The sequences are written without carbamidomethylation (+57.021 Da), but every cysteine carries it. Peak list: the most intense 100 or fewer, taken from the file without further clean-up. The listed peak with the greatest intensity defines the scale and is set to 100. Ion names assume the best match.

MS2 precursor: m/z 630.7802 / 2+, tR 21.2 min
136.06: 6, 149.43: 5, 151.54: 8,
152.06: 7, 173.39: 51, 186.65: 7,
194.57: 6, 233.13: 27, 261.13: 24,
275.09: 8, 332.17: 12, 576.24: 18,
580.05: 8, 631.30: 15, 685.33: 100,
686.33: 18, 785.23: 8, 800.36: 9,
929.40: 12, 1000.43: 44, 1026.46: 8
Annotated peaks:
- 233.13: a2
- 261.13: b2
- 332.17: b3
- 576.24: b5
- 685.33: y6
- 686.33: y6 M+1
- 800.36: y7
- 929.40: y8
- 1000.43: y9
Top hit: M[+15.9949]LAEDPPNSDR
Posterior probability: 90%
Close rivals: -
Mods: oxidation on M1
Matched intensity: 66%
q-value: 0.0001
Protein match: Transcriptional regulator YqjI (yqjI, A0A0D8FT50)
Organism: Ferrimicrobium acidiphilum
Order not shown by the fragments: M1-L2, P6-R11

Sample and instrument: The sample is from Ferrimicrobium acidiphilum DSM 19497. Protease for the digest: trypsin. How were the spectra acquired? On Orbitrap Fusion, using HCD.